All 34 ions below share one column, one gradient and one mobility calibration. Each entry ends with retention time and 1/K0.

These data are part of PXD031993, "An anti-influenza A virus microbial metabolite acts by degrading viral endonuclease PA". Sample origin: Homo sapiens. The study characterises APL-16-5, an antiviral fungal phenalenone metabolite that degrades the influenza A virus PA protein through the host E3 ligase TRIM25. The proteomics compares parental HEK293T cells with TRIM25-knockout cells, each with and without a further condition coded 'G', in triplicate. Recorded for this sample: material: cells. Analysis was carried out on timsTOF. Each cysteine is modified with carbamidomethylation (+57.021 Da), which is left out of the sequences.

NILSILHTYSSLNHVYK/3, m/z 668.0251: 65.5 min, 1/K0 0.932
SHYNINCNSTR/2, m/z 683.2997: 7.5 min, 1/K0 0.969
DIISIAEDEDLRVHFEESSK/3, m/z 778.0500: 61.8 min, 1/K0 0.989
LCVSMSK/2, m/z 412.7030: 17.5 min, 1/K0 0.777
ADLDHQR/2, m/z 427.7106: 6.4 min, 1/K0 0.781
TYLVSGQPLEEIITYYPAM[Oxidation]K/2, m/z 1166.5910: 79.4 min, 1/K0 1.293
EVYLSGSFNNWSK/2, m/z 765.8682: 51.3 min, 1/K0 1.037
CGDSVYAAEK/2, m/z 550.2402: 10.1 min, 1/K0 0.877
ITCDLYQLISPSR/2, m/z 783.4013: 64.1 min, 1/K0 1.042
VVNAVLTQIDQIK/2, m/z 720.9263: 56.9 min, 1/K0 1.069
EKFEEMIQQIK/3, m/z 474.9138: 44.4 min, 1/K0 0.794
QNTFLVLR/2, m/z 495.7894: 47.2 min, 1/K0 0.855
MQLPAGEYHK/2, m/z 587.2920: 19.1 min, 1/K0 0.913
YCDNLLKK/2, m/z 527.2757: 14.7 min, 1/K0 0.890
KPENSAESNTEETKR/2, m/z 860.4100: 6.2 min, 1/K0 1.069
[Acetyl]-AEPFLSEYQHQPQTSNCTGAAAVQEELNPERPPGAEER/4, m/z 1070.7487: 60.5 min, 1/K0 0.974
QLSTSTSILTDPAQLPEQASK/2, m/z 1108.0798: 55.7 min, 1/K0 1.258
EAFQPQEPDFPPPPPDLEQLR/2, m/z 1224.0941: 70.3 min, 1/K0 1.305
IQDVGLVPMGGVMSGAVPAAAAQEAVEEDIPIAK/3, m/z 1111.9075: 84.6 min, 1/K0 1.154
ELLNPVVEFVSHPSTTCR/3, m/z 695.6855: 66.2 min, 1/K0 0.972
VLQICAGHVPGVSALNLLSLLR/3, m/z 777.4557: 87.1 min, 1/K0 0.947
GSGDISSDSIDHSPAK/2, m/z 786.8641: 12.5 min, 1/K0 1.050
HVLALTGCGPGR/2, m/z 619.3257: 21.2 min, 1/K0 0.932
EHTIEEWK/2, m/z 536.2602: 16.0 min, 1/K0 0.858
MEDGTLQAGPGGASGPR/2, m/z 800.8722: 20.0 min, 1/K0 1.039
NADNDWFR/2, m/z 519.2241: 34.0 min, 1/K0 0.862
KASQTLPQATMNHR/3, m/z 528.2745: 9.3 min, 1/K0 0.823
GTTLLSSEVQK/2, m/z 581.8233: 25.6 min, 1/K0 0.920
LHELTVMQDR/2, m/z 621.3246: 23.8 min, 1/K0 0.948
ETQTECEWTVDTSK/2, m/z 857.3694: 26.9 min, 1/K0 1.067
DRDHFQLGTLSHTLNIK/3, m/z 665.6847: 45.4 min, 1/K0 0.942
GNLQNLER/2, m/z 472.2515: 14.7 min, 1/K0 0.815
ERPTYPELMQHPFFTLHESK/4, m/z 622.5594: 52.6 min, 1/K0 0.898
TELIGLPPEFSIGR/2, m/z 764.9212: 76.5 min, 1/K0 1.039